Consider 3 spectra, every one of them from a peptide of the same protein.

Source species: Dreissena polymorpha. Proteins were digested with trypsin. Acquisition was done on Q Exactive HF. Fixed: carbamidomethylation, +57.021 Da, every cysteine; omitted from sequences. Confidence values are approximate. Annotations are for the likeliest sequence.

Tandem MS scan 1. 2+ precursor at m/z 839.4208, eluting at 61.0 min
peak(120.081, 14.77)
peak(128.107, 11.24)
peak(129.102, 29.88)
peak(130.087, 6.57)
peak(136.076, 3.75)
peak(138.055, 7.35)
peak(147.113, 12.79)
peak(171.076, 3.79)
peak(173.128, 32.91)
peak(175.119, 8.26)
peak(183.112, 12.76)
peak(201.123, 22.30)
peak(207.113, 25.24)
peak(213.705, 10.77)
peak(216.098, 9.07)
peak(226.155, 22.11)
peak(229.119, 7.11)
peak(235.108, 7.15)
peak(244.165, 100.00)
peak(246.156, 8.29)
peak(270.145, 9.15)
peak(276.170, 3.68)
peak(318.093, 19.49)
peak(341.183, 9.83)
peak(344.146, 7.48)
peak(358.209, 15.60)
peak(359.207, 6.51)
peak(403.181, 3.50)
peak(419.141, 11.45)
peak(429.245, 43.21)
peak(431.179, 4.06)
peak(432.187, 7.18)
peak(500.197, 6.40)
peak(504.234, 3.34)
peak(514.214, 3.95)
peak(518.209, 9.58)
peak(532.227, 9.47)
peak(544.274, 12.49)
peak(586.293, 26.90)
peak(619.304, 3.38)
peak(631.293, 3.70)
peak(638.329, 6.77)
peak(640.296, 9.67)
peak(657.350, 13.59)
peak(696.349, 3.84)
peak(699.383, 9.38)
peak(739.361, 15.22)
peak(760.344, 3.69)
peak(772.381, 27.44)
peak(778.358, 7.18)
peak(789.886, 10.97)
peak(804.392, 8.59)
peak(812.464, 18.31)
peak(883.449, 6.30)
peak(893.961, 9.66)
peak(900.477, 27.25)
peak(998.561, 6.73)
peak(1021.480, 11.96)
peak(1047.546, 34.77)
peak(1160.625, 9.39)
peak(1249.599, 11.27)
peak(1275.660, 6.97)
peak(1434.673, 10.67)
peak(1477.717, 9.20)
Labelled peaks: 120.081 [immonium F]; 129.102 [y1-18]; 130.087 [y1-17]; 147.113 [y1]; 173.128 [a2]; 183.112 [b2-18]; 201.123 [b2]; 226.155 [y2-18]; 229.119 [int. DL]; 244.165 [y2]; 270.145 [b3-18]; 276.170 [int. FK]; 318.093 [int. SDD]; 341.183 [y3-17]; 344.146 [int. DDL]; 358.209 [y3]; 403.181 [b4]; 419.141 [int. TSDD]; 429.245 [y4]; 431.179 [int. SDDL]; 500.197 [b5-18]; 518.209 [b5]; 544.274 [y5]; 631.293 [b6]; 638.329 [y11(2+)]; 657.350 [y6]; 739.361 [y13(2+)]; 760.344 [b7-18]; 772.381 [y7]; 778.358 [b7]; 789.886 [y14(2+)]; 883.449 [y8-17]; 900.477 [y8]; 1021.480 [b9]; 1047.546 [y9]; 1160.625 [y10]; 1249.599 [b11]; 1275.660 [y11]; 1434.673 [b13]; 1477.717 [y13]
Peptide call: VTSDDLFKDIDANPK [0.99]

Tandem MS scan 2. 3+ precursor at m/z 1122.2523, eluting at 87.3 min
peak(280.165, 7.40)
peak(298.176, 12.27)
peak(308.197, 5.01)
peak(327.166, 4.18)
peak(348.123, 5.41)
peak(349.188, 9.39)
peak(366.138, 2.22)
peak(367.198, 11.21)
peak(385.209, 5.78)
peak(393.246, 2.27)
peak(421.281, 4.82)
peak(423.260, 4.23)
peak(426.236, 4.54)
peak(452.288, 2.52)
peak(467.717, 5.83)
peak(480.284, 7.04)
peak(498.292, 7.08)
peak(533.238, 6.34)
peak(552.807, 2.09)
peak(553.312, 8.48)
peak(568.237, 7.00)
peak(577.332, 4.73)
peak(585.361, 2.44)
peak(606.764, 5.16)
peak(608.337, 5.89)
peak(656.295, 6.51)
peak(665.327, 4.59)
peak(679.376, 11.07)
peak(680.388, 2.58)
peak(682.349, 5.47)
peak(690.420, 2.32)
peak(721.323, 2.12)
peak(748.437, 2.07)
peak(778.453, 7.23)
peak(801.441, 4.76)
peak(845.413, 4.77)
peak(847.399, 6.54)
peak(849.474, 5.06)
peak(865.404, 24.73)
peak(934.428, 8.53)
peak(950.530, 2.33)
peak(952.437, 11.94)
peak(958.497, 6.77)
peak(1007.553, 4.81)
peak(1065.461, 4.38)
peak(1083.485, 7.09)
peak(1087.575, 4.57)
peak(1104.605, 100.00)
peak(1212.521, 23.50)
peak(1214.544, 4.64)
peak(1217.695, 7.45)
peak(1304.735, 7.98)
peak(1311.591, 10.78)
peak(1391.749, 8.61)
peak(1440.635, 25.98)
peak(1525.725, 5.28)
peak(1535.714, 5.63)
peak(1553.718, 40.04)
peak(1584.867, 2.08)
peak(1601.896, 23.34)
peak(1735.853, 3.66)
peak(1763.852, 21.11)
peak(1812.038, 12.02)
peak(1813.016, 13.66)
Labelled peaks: 280.165 [int. PTV-18]; 298.176 [int. PTV]; 308.197 [int. PLP]; 327.166 [int. PGTA]; 348.123 [int. SME]; 385.209 [int. SPTV]; 421.281 [int. LPLP]; 423.260 [y3]; 426.236 [int. PGTAV]; 467.717 [b9-18(2+)]; 498.292 [int. PLSSL]; 533.238 [b10-18(2+)]; 552.807 [y11(2+)]; 568.237 [b5]; 606.764 [b11(2+)]; 608.337 [y5]; 656.295 [b12(2+)]; 679.376 [y6]; 778.453 [y7]; 801.441 [y16(2+)]; 847.399 [b8-18]; 849.474 [y8]; 865.404 [b8]; 934.428 [b9-18]; 950.530 [y9]; 952.437 [b9]; 1007.553 [y10]; 1065.461 [b10-18]; 1083.485 [b10]; 1087.575 [y11-17]; 1104.605 [y11]; 1212.521 [b11]; 1217.695 [y12]; 1304.735 [y13]; 1311.591 [b12]; 1391.749 [y14]; 1440.635 [b13]; 1525.725 [a14]; 1535.714 [b14-18]; 1553.718 [b14]; 1584.867 [y16-17]; 1601.896 [y16]; 1735.853 [a16]; 1763.852 [b16]; 1812.038 [y18]
Peptide call: HLDDSPTVSMEVELPLPLSSLPGTAVANAYIK [0.99]

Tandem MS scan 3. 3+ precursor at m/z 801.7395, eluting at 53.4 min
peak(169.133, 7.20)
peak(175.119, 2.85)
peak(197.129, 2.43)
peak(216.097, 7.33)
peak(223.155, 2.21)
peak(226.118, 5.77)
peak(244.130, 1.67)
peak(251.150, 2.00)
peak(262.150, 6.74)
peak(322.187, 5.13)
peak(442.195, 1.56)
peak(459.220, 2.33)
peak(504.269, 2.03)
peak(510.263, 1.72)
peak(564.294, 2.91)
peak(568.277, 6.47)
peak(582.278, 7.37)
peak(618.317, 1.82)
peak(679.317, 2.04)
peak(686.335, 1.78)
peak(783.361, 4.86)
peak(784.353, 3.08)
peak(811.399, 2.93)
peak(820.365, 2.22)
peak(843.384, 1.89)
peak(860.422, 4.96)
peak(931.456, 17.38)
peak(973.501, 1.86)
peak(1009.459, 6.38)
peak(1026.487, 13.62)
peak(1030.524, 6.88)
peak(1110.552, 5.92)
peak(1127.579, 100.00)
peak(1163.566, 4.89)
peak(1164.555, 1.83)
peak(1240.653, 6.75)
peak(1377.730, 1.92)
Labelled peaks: 169.133 [int. PV-28]; 175.119 [y1]; 197.129 [int. PV]; 216.097 [b2]; 223.155 [int. HI-28]; 244.130 [y4-17(2+)]; 251.150 [int. HI]; 262.150 [y2]; 322.187 [int. LAH]; 442.195 [b4-17]; 459.220 [b4]; 510.263 [int. PVANQ]; 564.294 [y10(2+)]; 582.278 [b10(2+)]; 618.317 [y5]; 860.422 [y7]; 931.456 [y8]; 1009.459 [b9-17]; 1026.487 [b9]; 1030.524 [y9]; 1110.552 [y10-17]; 1127.579 [y10]; 1240.653 [y11]; 1377.730 [y12]
Peptide call: TNKDGYYLAHIPVANQNLESR [0.99]

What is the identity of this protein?
Complement component C3 (DPMN_128616, A0A9D4H4B5).

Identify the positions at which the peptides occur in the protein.
VTSDDLFKDIDANPK (81-95), TNKDGYYLAHIPVANQNLESR (400-420), HLDDSPTVSMEVELPLPLSSLPGTAVANAYIK (963-994).

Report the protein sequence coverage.
A total of 68 of 1083 residues (6%).